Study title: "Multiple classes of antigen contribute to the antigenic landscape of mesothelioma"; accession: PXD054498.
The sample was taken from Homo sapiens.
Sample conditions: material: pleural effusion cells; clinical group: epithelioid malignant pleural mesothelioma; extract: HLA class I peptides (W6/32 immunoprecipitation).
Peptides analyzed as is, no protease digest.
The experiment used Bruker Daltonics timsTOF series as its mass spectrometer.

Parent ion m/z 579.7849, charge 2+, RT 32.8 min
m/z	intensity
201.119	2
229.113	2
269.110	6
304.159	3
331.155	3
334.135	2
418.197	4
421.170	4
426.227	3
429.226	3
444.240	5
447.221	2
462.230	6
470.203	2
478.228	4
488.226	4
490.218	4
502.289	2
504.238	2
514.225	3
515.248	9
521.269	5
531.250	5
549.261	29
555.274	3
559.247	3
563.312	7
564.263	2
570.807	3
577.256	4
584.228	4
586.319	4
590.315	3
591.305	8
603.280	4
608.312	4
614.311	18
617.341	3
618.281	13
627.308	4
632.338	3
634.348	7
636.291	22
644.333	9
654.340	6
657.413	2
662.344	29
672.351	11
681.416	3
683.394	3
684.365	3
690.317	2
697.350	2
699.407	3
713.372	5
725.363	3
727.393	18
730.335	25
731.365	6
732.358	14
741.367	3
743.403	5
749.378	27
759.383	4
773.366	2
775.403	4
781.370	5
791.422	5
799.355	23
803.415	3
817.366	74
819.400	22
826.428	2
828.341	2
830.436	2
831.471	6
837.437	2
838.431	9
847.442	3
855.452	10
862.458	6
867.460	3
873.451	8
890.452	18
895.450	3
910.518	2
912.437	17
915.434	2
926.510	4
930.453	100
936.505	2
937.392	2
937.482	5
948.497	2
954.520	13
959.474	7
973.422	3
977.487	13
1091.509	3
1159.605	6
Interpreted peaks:
m/z 269.11: y2+ +SY
m/z 730.34: y6+
m/z 817.37: y7+ +S
m/z 930.45: y8+ +I
m/z 229.11: b2+ +DI
m/z 429.23: b4+ +IS
m/z 672.35: b6+ +KD
m/z 890.45: b8+ +FA
m/z 977.49: b9+ +S
m/z 584.23: y5-H2O+
m/z 799.36: y7-H2O+
m/z 912.44: y8-H2O+
m/z 654.34: b6-H2O+
m/z 959.47: b9-H2O+
m/z 201.12: a2+
m/z 862.46: a8+
m/z 331.16: internal-SKD
m/z 334.14: internal-DFA
m/z 421.17: internal-DFAS
m/z 444.24: internal-ISKD
m/z 462.23: internal-KDFA
m/z 478.23: internal-SKDF
Top candidate: DIISKDFASY
Est. probability: 0.99
Cleavages seen: 6 of 9
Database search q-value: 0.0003
Taxon: Homo sapiens
Neutral mass: 1157.555 Da
Residues whose order the peaks leave open: D1-I2, K5-D6, F7-A8